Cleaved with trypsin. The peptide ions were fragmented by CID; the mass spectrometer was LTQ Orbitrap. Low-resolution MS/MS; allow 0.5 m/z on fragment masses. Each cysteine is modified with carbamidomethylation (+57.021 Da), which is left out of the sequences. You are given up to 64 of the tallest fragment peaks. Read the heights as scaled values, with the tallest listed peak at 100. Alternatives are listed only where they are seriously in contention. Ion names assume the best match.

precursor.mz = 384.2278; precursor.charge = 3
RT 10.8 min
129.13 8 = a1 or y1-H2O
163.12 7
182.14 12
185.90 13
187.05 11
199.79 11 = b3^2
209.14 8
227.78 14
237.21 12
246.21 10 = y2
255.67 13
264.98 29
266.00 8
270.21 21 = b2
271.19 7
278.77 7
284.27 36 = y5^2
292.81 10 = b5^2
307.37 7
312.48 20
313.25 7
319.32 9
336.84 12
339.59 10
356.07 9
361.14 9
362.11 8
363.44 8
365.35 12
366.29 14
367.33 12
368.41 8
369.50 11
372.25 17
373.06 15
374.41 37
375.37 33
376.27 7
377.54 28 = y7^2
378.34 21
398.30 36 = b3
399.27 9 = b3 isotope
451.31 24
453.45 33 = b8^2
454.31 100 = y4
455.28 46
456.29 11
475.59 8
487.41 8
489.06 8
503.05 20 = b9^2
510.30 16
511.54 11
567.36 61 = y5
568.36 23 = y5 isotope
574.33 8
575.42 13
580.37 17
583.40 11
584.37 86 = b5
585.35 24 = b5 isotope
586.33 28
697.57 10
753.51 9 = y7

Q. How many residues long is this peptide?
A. Peptide length = 10 residues.

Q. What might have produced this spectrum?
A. RLQGEIAHVK
Posterior probability: 99%

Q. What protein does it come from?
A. Keratin, type II cytoskeletal 2 epidermal (KRT2, P35908, Homo sapiens), residues 405 to 414.

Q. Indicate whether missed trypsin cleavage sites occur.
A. The number of missed sites is 1: after R1.